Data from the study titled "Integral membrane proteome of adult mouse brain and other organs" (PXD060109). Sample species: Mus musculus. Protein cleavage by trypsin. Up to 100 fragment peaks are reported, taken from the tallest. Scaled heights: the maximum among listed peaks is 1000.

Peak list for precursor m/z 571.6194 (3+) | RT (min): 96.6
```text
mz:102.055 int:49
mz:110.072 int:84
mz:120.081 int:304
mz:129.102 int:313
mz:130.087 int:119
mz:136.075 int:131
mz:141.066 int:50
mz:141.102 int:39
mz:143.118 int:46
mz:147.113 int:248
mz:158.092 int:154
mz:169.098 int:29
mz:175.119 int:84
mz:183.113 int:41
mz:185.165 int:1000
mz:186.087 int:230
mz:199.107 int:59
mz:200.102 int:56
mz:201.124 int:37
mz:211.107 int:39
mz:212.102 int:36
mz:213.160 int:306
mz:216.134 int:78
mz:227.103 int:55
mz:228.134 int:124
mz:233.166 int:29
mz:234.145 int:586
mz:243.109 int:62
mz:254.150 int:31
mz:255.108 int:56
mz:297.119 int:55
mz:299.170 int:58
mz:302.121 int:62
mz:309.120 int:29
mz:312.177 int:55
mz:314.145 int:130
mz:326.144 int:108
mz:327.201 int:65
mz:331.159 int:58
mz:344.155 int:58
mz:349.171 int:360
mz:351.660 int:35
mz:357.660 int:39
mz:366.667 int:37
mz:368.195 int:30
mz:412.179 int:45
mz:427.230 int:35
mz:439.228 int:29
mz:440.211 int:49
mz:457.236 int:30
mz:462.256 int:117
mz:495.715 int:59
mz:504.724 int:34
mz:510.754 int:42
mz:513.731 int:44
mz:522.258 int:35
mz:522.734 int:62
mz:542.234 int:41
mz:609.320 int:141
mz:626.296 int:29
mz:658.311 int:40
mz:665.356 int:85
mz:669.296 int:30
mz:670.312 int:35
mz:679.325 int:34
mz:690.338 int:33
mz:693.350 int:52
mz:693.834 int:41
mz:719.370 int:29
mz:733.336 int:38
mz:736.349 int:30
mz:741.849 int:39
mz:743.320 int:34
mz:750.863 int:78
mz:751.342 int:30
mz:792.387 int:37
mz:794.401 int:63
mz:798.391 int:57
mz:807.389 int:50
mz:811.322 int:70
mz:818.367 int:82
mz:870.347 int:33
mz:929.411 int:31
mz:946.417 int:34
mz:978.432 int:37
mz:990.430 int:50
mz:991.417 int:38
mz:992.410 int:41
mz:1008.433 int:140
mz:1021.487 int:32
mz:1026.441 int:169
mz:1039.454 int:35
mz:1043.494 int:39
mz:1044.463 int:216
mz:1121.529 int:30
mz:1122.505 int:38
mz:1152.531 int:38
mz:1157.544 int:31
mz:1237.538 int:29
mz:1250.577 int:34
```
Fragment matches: imm(F) 120.081, y1-H2O 129.102, y1-NH3 130.087, y1 147.113, NA-CO internal 158.092, a2 185.165, NA internal 186.087, b2 213.160, y2-H2O 216.134, LN internal 228.134, y2 234.145, LNA internal 299.170, b3 327.201, y3-H2O 331.159, NASA internal 344.155, y3 349.171, y4 462.256, y9-H2O++ 513.731, y9++ 522.734, y5 609.320, y12++ 658.311, y13++ 693.834, y6-H2O 719.370, y14-H2O++ 741.849, y7 794.401, y15-H2O++ 798.391, y15++ 807.389, y8-H2O 929.411, y9-H2O 1026.441, y9 1044.463, y10 1157.544
Call: VLNASAIPEGQFIDSK + an aluminium ion in place of three protons (+23.958 Da) (site open) 90%
Precursor neutral mass: 1711.836 Da